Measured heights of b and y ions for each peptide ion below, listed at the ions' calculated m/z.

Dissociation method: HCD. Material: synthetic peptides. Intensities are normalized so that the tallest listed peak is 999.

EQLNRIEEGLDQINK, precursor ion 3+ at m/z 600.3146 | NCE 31
147.1128 : 804 "y1"
258.1085 : 602 "b2"
261.1557 : 948 "y2"
309.1663 : 20 "y5++"
321.1719 : 18 "b5++"
371.1925 : 77 "b3"
374.2398 : 718 "y3"
394.2191 : 50 "y7++"
502.2984 : 163 "y4"
591.8093 : 32 "b10++"
617.3253 : 499 "y5"
641.3365 : 90 "b5"
649.3228 : 7 "b11++"
713.3521 : 22 "b12++"
714.8757 : 551 "y12++"
730.4094 : 34 "y6"
754.4206 : 71 "b6"
771.4177 : 999 "y13++"
835.4470 : 214 "y14++"
883.4632 : 39 "b7"
916.4734 : 398 "y8"
1012.5058 : 12 "b8"
1045.5160 : 136 "y9"
1069.5272 : 17 "b9"
1314.7012 : 26 "y11"

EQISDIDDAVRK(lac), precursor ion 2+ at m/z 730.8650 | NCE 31
258.1085 : 935 "b2"
371.1925 : 185 "b3"
375.2350 : 292 "y2"
474.3035 : 82 "y3"
502.2564 : 4 "y8++"
545.3406 : 206 "y4"
573.2515 : 9 "b5"
602.3144 : 44 "y10++"
660.3675 : 255 "y5"
686.3356 : 105 "b6"
775.3945 : 489 "y6"
888.4785 : 315 "y7"
916.3894 : 23 "b8"
1003.5055 : 322 "y8"
1090.5375 : 999 "y9"
1203.6216 : 338 "y10"
1242.5961 : 9 "b11"
1331.6802 : 11 "y11"

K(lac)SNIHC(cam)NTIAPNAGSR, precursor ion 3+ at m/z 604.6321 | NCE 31
175.1190 : 44 "y1"
252.6299 : 2 "y5++"
258.1448 : 2 "b4++"
262.1510 : 12 "y2"
288.1554 : 85 "b2"
301.1562 : 473 "y6++"
319.1725 : 55 "y3"
326.6743 : 11 "b5++"
336.6748 : 83 "y7++"
390.2096 : 87 "y4"
402.1983 : 50 "b3"
443.7407 : 2 "y9++"
504.2525 : 191 "y5"
570.7770 : 3 "b9++"
601.3052 : 999 "y6"
606.2955 : 1 "b10++"
652.3413 : 71 "b5"
672.3423 : 707 "y7"
711.8433 : 3 "b12++"
785.4265 : 147 "y8"
812.3719 : 2 "b6"
886.4741 : 42 "y9"
1000.5170 : 30 "y10"
1160.5477 : 1 "y11"